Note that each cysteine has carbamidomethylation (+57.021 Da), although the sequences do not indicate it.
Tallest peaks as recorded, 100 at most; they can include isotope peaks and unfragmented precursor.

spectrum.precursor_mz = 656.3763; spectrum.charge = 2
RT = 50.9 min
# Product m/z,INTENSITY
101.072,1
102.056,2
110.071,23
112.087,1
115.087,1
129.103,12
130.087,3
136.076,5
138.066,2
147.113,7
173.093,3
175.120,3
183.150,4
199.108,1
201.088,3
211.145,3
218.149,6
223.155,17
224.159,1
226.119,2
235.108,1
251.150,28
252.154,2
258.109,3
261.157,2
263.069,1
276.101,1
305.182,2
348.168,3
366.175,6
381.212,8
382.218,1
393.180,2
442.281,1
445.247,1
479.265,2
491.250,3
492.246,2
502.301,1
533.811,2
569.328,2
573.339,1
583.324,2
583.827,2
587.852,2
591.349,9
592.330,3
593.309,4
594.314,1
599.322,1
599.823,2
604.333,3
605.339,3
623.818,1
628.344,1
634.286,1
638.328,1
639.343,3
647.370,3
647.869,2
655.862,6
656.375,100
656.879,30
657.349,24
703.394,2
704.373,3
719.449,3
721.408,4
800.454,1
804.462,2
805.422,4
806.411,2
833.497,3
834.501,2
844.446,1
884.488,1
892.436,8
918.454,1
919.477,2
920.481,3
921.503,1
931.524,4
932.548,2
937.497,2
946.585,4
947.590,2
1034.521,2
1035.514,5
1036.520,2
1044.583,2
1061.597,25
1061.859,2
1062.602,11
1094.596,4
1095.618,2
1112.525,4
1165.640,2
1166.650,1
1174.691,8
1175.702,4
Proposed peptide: HLDLNKPIYAK
Chance of being right: 99%
PTMs: none
Elemental formula: C61H98N16O16
Calculated monoisotopic mass: 1310.7347 Da
Precursor mass error: +2.6 ppm
Share of listed intensity explained: 73%
Neutral mass: 1310.738 Da
Order not fixed by the main ion series: P7-I8
Fragment assignments:
m/z 147.113: y1
m/z 218.149: y2
m/z 381.212: y3
m/z 591.349: y5
m/z 719.449: y6
m/z 833.497: y7
m/z 946.585: y8
m/z 1061.597: y9
m/z 1174.691: y10
m/z 587.852: y10^2+
m/z 251.150: b2
m/z 366.175: b3
m/z 479.265: b4
m/z 593.309: b5
m/z 721.408: b6
m/z 931.524: b8
m/z 1094.596: b9
m/z 1165.640: b10
m/z 583.324: b10^2+
m/z 129.103: y1-H2O
m/z 130.087: y1-NH3
m/z 1044.583: y9-NH3
m/z 348.168: b3-H2O
m/z 703.394: b6-H2O
m/z 704.373: b6-NH3
m/z 800.454: b7-H2O
m/z 223.155: a2
m/z 647.370: precursor-H2O^2+
m/z 656.375: precursor^2+
m/z 183.150: int. PI-CO
m/z 211.145: int. PI
m/z 235.108: int. YA
m/z 445.247: int. PIYA
m/z 502.301: int. KPIY
m/z 110.071: Imm-H
m/z 136.076: Imm-Y
m/z 224.159: a2 iso1
m/z 252.154: b2 iso1
m/z 382.218: y3 iso1
m/z 583.827: b10^2+ iso1
m/z 594.314: b5 iso1
m/z 647.869: precursor-H2O^2+ iso1
m/z 656.879: precursor^2+ iso1
m/z 834.501: y7 iso1
m/z 947.590: y8 iso1
m/z 1062.602: y9 iso1
m/z 1166.650: b10 iso1
m/z 1175.702: y10 iso1
Further peaks fit a co-eluting peptide: GAM[Oxidation]DDTVIGEGTK [z=2] - b3 276.101, y3 305.182, y5 491.250, y6 604.333, y9 919.477

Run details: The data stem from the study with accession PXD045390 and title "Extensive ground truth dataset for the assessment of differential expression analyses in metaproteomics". Digestion protease: trypsin. Spectra from Orbitrap Exploris 480, fragmentation method HCD.